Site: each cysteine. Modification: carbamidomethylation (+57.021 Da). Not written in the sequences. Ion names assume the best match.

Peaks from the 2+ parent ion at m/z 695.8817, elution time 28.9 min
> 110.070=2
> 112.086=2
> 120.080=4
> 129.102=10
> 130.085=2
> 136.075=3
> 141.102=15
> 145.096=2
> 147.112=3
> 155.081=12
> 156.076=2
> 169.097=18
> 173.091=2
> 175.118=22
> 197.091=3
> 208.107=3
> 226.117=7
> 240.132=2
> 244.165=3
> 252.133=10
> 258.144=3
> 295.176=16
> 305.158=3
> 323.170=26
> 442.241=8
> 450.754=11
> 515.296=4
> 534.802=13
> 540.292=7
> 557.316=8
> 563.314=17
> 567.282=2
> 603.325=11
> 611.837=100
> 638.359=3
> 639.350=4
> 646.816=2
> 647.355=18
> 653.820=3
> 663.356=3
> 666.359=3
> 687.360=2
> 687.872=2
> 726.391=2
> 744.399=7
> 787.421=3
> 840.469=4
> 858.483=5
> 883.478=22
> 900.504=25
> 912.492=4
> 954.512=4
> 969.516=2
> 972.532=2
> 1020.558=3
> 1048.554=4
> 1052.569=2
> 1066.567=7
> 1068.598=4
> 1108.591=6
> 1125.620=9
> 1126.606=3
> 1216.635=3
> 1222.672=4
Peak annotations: imm. R-NH3 at 112.09, imm. F at 120.08, a(2) at 141.10, internal-PG at 155.08, b(2) at 169.10, y(1) at 175.12, internal-APG at 226.12, internal-PGP at 252.13, a(4) at 295.18, b(4)-H2O at 305.16, b(4) at 323.17, y(7)-NH3 2+ at 442.24, y(7) 2+ at 450.75, y(9) 2+ at 534.80, y(4)-NH3 at 540.29, y(4) at 557.32, y(10) 2+ at 563.31, y(11)-NH3 2+ at 603.33, y(11) 2+ at 611.84, y(12)-H2O 2+ at 638.36, y(5)-NH3 at 639.35, y(12) 2+ at 647.36, precursor-NH3 2+ at 687.36, internal-PFVPRE at 726.39, y(7)-NH3 at 883.48, y(7) at 900.50, y(8)-NH3 at 954.51, y(9) at 1068.60, y(10)-NH3 at 1108.59, y(10) at 1125.62, b(12) at 1216.64, y(11) at 1222.67
Possible peptides:
  PAPGPAPFVPRER (high, 99%)
Modified residues: none; Precursor error: -2.1 ppm; Share of listed intensity explained: 79%; Backbone bonds with an ion: 7 of 12; Order taken from the database: P5-A6, P7-V9, P10-E12

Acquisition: Conditions of this sample: run type: standard. Precursors were fragmented using HCD. Material: synthetic peptides.